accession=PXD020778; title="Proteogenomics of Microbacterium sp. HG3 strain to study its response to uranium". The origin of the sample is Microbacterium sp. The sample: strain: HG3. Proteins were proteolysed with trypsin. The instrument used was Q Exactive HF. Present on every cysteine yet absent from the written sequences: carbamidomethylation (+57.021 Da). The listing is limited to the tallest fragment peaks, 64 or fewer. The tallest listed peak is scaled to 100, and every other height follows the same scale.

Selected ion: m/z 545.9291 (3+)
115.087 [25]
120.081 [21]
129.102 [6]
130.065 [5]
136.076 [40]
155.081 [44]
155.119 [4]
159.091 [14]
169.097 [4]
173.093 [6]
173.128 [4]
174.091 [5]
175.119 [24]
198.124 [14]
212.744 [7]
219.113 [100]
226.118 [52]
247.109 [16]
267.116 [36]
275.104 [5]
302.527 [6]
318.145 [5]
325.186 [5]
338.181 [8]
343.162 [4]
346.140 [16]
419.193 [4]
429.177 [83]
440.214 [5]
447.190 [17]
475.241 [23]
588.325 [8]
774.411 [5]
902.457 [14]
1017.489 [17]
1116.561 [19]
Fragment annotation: 136.08: immonium Y, 267.12: a2, 175.12: y1, 475.24: y3, 1116.56: y8, 1017.49: y7, 159.09: immonium W, 902.46: y6, 338.18: y2, 588.33: y4, 774.41: y5, 440.21: PQVD internal, 325.19: PQV internal, 343.16: QVD internal
Candidates:
  YMPQVDQWLHYR - 99%
Chemical formula: C76H106N20O19S
Theoretical neutral mass: 1634.7664 Da
Protein: Oligoribonuclease (orn, A0ACD4B1E9)
Position in protein: 121-132